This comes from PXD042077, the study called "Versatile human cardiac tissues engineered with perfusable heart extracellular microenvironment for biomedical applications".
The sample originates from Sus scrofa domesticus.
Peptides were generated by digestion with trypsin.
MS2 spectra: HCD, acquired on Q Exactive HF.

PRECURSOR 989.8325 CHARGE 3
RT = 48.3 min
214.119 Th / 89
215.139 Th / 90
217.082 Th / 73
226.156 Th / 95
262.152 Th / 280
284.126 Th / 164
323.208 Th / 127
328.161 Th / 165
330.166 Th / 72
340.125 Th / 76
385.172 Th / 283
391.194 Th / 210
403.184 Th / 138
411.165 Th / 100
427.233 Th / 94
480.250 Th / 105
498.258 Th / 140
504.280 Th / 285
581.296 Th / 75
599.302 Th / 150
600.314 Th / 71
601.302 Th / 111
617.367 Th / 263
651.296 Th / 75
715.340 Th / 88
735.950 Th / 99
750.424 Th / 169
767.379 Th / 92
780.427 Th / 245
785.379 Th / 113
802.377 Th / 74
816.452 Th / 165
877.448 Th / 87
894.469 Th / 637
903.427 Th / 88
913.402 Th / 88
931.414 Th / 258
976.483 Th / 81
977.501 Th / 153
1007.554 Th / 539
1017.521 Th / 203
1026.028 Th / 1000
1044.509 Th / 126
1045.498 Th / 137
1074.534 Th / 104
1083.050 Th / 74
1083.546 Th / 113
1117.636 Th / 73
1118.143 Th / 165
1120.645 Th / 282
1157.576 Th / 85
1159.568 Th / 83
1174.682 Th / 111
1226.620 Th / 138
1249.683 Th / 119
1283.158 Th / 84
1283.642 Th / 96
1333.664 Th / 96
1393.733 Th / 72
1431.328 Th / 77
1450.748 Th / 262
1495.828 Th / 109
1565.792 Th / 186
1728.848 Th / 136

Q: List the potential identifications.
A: DSVTLTWNPPKYDGGSEIINYILESR, 99%

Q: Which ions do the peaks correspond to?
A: 1026.028: y(18)++; 894.469: y(7)+; 1007.554: y(8)+; 504.280: y(4)+; 385.172: b(4)-H2O+; 1120.645: y(9)+; 262.152: y(2)+; 617.367: y(5)+; 1450.748: y(13)+; 780.427: y(6)+; 391.194: y(3)+; 1017.521: y(18)-NH3++; 1565.792: y(14)+; 284.126: b(3)-H2O+; 977.501: y(17)++; 599.302: b(6)-H2O+; 498.258: b(5)-H2O+; 1226.620: y(21)++; 403.184: b(4)+; 1728.848: y(15)+; 323.208: int(PPK); 1249.683: y(10)+; 785.379: b(7)-H2O+; 1083.546: y(19)++ M+1; 601.302: int(PPKYD); 1074.534: y(19)-NH3++; 226.156: int(PK); 215.139: int(TL); 877.448: y(7)-NH3+; 1283.158: y(22)++; 1083.050: y(19)++; 217.082: int(SE); 330.166: int(SEI); 1393.733: y(12)+

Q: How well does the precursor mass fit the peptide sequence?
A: Calculated m/z 989.8293 implies an error of +3.2 ppm.